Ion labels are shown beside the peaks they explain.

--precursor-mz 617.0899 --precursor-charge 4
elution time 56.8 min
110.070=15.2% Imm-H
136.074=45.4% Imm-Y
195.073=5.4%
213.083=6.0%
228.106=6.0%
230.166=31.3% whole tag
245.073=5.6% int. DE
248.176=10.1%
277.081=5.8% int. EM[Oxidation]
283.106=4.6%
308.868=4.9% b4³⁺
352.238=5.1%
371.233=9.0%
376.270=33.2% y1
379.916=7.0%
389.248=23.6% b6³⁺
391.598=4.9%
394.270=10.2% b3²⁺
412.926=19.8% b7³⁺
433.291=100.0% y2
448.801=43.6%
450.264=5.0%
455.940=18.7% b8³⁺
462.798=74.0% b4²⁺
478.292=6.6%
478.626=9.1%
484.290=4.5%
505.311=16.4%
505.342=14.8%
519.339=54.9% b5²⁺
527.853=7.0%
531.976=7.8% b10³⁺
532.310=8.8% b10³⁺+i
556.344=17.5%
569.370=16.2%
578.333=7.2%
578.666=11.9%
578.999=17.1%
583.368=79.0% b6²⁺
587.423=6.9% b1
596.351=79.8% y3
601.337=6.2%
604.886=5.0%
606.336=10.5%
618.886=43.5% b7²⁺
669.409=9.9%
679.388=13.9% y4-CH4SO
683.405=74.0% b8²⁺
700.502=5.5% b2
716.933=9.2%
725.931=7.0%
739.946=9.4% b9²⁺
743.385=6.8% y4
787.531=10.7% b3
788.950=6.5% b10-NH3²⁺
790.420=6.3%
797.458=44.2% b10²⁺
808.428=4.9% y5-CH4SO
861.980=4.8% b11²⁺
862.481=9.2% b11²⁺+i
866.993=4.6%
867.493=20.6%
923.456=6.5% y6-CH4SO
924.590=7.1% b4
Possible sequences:
  [TMT6plex]-K[TMT6plex]LSHLQAELDEM[Oxidation]YGK[TMT6plex] (high)
PTMs: a TMT 6/10/11-plex tag on the N-terminus, a TMT 6/10/11-plex tag on K1, oxidation on M12 and a TMT 6/10/11-plex tag on K15; Calculated monoisotopic mass: 2464.3604 Da; Share of listed intensity explained: 73%; Bonds covered: 14 of 14; Stretches of unproven order: none

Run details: The sample is from Mus musculus. Conditions of this sample: run type: fraction series; material: striatum; mixed conditions: vehicle + L-dopa and sitagliptin + L-dopa; fraction: fraction 07. Cleavage enzyme: trypsin. Spectra were recorded on Orbitrap Exploris 240 using HCD fragmentation.